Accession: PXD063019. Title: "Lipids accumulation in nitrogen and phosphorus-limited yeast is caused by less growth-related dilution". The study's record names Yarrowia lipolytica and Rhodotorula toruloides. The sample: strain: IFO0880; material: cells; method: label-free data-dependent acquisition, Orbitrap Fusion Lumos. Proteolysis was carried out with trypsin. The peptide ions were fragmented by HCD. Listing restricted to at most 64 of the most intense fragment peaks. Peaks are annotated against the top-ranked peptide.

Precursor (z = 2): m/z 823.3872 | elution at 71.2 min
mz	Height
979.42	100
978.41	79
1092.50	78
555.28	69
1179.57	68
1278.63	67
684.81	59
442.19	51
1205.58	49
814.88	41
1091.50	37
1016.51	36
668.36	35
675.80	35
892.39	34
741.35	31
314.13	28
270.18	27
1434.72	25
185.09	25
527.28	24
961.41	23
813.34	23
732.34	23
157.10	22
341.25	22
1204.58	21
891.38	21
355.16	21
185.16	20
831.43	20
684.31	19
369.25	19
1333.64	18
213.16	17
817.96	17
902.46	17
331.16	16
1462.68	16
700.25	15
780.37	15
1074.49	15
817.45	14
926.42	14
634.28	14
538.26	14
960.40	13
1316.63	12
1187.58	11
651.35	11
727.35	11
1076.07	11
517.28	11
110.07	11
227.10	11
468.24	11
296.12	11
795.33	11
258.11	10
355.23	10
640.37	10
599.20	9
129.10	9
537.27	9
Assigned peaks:
ion	m/z
y9+	978.41
b5+	555.28
b4+	442.19
y10+	1091.50
b6+	668.36
b3+	314.13
b2+	185.09
a5+	527.28
a2+	157.10
y11+	1204.58
y8+	891.38
int PEQ	355.16
b13++	684.31
b14-H2O+	1462.68
y9-H2O+	960.40
y4+	517.28
imm(H)	110.07
int PEQL	468.24
b3-H2O+	296.12
int QLI	355.23
a6+	640.37
b5-H2O+	537.27
Putative peptide: SPEQLISGSDDHTLF 0.99
Mods: none
Chemical formula: C71H108N18O27
Precursor mass error: -2.0 ppm
Matched intensity: 34%
Bond coverage: 8 of 14
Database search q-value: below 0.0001
Precursor neutral mass: 1644.760 Da
Specificity: one end was not made by the enzyme
Stretches of unproven order: S1-P2, G8-D11, H12-T13, L14-F15